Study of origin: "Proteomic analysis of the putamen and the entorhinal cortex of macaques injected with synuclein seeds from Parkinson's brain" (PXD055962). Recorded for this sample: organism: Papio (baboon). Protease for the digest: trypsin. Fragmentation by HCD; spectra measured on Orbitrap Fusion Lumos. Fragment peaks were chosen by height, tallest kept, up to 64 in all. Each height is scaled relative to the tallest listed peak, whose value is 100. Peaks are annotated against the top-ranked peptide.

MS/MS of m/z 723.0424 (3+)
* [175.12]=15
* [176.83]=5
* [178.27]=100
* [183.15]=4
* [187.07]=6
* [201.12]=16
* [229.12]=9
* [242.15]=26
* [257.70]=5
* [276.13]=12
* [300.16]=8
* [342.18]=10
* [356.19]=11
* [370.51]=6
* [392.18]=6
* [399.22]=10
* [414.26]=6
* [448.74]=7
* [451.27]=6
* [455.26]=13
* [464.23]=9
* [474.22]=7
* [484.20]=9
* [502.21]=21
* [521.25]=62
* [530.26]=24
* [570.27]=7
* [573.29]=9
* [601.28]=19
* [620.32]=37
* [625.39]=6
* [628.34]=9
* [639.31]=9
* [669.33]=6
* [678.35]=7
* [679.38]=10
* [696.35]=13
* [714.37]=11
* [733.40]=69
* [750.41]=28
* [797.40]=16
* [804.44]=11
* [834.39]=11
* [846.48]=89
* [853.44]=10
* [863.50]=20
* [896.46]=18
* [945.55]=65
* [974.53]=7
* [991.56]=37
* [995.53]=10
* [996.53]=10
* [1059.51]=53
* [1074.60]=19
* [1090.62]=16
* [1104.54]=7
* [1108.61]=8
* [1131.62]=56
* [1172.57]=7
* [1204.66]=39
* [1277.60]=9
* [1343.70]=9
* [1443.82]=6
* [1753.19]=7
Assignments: y1 = 175.12; y8 = 834.39; y10 = 1059.51; y10++ = 530.26; b5 = 570.27; b6 = 669.33; b7 = 797.40; b8 = 896.46; b8++ = 448.74; b9 = 995.53; b10 = 1108.61; y10-H2O++ = 521.25; b9 isotope = 996.53
Potential peptides:
* DFHGLVQVVIPQDESAASVR 0.90
Modified residues: none
Explained intensity: 21%
Cleavages seen: 8 of 19
Protein match: Aspartate--tRNA ligase, mitochondrial (DARS2, A0A096N1C4)
Position in protein: 85-104
Neutral mass: 2166.105 Da
Order not fixed by the main ion series: D1-L5, P11-Q12, D13-V19
Likely co-fragmented peptide: LQNVQIALDYLR (2+, m/z 723.41): b2 = 242.15; b3 = 356.19; y3 = 451.27; b4 = 455.26; y5 = 679.38; y6 = 750.41; y7 = 863.50; y8 = 991.56; y9 = 1090.62; y10 = 1204.66